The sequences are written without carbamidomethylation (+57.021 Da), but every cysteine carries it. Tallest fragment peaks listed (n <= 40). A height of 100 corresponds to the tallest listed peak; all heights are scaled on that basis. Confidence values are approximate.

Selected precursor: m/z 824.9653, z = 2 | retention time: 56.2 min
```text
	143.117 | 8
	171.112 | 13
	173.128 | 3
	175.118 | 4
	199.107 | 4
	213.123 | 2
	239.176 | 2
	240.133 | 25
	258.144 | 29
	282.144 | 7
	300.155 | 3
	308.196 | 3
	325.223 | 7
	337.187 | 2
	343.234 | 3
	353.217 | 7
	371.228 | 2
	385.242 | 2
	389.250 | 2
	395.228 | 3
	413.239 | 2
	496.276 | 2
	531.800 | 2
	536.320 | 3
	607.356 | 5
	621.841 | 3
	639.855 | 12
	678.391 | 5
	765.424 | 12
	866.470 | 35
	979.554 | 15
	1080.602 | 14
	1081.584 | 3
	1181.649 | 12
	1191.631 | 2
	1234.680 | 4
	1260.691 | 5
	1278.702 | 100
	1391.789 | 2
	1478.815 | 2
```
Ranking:
1. GLSLPTTITSAAFTLR - 0.99
Theoretical neutral mass: 1647.9196 Da | Precursor error: -2.1 ppm | Explained intensity: 90% | Measured neutral mass: 1647.916 Da | Order taken from the database: G1-L2, T14-L15
Annotated peaks: a2 = 143.117 | b2 = 171.112 | y1 = 175.118 | internal PT = 199.107 | b3-H2O = 240.133 | b3 = 258.144 | internal PTT-H2O = 282.144 | internal PTT = 300.155 | a4 = 343.234 | b4-H2O = 353.217 | b4 = 371.228 | y3 = 389.250 | internal LPTT = 413.239 | y10-H2O++ = 531.800 | y4 = 536.320 | y5 = 607.356 | y12++ = 639.855 | y6 = 678.391 | y7 = 765.424 | y8 = 866.470 | y9 = 979.554 | y10 = 1080.602 | y11 = 1181.649 | b13 = 1260.691 | y12 = 1278.702 | y13 = 1391.789 | y14 = 1478.815

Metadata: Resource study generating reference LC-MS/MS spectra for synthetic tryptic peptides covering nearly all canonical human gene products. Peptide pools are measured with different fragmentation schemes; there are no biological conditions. Note that fragmentation was by HCD. No biological sample was used; the peptides were synthesised.